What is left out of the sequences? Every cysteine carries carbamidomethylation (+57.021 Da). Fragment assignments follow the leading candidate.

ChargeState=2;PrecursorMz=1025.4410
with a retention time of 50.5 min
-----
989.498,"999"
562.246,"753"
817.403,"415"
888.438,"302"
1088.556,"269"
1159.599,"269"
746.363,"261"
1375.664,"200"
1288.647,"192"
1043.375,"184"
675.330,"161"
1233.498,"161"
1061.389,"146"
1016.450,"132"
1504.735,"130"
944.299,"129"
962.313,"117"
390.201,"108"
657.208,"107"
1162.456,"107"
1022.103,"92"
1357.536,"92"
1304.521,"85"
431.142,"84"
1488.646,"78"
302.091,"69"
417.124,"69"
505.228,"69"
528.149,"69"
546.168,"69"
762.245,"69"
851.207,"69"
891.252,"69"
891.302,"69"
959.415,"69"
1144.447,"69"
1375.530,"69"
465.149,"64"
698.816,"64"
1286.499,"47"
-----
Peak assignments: y4 = 390.201, b4 = 417.124, N(deam)GEE internal = 431.142, y5 = 505.228, b5-H2O = 528.149, b5 = 546.168, y6 = 562.246, b6-H2O = 657.208, y7 = 675.330, y8 = 746.363, b7 = 762.245, y9 = 817.403, y10 = 888.438, b8 = 891.302, b9-H2O = 944.299, b9 = 962.313, y11 = 989.498, prec-H2O^2 = 1016.450, b10-H2O = 1043.375, b10 = 1061.389, y12 = 1088.556, b11-H2O = 1144.447, y13 = 1159.599, b11 = 1162.456, b12 = 1233.498, b13-H2O = 1286.499, y14 = 1288.647, b13 = 1304.521, b14-H2O = 1357.536, b14 = 1375.530, y15 = 1375.664, b15 = 1488.646, y16 = 1504.735
Candidate: EDN(deam)GEESEAVTAAAIGDGGEK
Est. probability: 95%
Could also be: none
Elemental formula: C81H128N22O40
Calculated mass: 2048.8658 Da
Precursor error: +0.8 ppm
Backbone bonds with an ion: 14 of 20
Precursor neutral mass: 2048.867 Da
Order not shown by the fragments: E1-G4, G18-K21

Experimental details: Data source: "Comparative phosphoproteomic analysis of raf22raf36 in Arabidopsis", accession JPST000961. This one is from Arabidopsis thaliana. Peptides were produced with trypsin as the protease. Acquired on TripleTOF 5600.